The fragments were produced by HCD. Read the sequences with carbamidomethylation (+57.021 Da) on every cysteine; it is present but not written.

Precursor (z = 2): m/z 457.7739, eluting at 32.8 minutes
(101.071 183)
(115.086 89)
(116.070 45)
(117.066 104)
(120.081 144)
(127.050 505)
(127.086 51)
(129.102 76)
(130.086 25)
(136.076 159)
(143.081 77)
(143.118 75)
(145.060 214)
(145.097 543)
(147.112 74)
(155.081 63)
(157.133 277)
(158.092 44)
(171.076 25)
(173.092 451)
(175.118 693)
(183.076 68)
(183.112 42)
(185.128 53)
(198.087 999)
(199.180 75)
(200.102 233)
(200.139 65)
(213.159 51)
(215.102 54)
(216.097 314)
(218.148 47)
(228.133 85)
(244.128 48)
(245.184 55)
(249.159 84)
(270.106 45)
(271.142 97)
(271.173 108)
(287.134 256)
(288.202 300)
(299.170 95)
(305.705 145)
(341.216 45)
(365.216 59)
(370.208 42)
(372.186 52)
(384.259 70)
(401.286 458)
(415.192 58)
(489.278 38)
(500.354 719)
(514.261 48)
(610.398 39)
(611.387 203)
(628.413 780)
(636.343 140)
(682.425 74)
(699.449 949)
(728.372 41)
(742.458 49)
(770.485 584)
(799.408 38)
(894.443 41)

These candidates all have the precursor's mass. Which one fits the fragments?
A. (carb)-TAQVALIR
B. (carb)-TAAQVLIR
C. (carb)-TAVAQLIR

B, that is, (carb)-TAAQVLIR. b and y ion matches: 8 for A, 12 for B and 8 for C.

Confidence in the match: 99%
What each peak is: {"101.071": "Imm-Q", "115.086": "internal-AA-CO", "117.066": "a_1", "143.081": "internal-AA", "145.060": "b_1", "158.092": "y_1-NH3", "175.118": "y_1", "198.087": "b_2-H2O", "200.102": "internal-AQ", "200.139": "internal-QV-CO", "213.159": "internal-VL", "216.097": "b_2", "228.133": "internal-QV", "271.173": "y_2-NH3", "287.134": "b_3", "288.202": "y_2", "299.170": "internal-AQV", "341.216": "internal-QVL", "370.208": "internal-AAQV", "384.259": "y_3-NH3", "401.286": "y_3", "415.192": "b_4", "500.354": "y_4", "514.261": "b_5", "611.387": "y_5-NH3", "628.413": "y_5", "682.425": "y_6-NH3", "699.449": "y_6", "770.485": "y_7"}